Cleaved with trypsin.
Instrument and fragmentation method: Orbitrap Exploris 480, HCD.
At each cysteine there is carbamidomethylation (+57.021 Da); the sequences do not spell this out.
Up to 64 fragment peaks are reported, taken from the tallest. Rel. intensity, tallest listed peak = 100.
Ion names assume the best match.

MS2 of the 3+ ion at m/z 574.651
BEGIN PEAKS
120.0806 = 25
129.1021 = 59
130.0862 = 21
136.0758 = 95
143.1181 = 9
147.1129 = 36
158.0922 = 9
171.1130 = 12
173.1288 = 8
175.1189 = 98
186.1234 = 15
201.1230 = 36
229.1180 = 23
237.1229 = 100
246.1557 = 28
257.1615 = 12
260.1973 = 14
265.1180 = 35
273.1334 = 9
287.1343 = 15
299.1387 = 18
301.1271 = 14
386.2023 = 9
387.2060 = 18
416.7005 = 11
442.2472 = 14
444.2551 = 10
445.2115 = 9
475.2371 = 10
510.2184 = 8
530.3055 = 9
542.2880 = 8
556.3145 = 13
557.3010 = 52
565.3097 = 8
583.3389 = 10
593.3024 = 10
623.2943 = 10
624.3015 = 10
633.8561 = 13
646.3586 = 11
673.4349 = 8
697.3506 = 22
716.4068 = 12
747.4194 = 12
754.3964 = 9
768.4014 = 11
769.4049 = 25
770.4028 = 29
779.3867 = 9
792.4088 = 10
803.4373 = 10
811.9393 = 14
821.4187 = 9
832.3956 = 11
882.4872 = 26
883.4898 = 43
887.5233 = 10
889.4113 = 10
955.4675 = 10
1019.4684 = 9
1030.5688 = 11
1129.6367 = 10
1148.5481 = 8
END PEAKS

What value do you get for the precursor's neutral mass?
1720.931 Da = 3 × (m/z − 1.00728).

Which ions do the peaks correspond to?
y1 (147.1129) | y2 (260.1973) | y9 (1030.5688) | y10 (1129.6367) | y11++ (633.8561) | y13++ (747.4194) | y14++ (811.9393) | b2 (229.1180) | b5 (593.3024) | b7 (821.4187) | y1-H2O (129.1021) | y1-NH3 (130.0862) | y10-H2O++ (556.3145) | y14-NH3++ (803.4373) | a2 (201.1230) | a5 (565.3097)

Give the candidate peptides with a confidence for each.
VENLHVEVEGKEVLK (near certain, 99%)